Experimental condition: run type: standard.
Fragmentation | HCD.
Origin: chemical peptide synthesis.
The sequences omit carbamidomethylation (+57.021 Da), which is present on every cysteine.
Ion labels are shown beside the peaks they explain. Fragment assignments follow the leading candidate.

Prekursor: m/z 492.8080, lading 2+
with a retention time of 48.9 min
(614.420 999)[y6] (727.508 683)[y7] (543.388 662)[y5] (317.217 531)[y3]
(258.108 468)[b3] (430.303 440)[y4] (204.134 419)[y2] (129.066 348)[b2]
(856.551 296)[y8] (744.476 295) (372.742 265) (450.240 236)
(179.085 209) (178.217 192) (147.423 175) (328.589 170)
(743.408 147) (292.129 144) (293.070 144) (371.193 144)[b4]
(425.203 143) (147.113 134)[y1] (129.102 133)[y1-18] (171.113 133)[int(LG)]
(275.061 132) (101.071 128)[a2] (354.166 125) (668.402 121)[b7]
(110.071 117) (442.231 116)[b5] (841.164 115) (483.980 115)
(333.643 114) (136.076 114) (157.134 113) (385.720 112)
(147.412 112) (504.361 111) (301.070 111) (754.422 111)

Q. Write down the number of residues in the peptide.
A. The peptide is 10 residues long.

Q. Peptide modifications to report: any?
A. No, there is none to report.

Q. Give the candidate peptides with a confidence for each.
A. GAELALLLGK
Estimated probability: 0.99
Next best: none found

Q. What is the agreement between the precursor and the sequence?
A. m/z calculated: 492.8080. Resulting error: -0.1 ppm.

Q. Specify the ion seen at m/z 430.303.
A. The ion y4 accounts for m/z 430.303: the last 4 residues (LLGK), charge 1+.

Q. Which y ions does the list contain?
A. y1, y2, y3, y4, y5, y6, y7 and y8.

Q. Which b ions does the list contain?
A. b2, b3, b4, b5 and b7.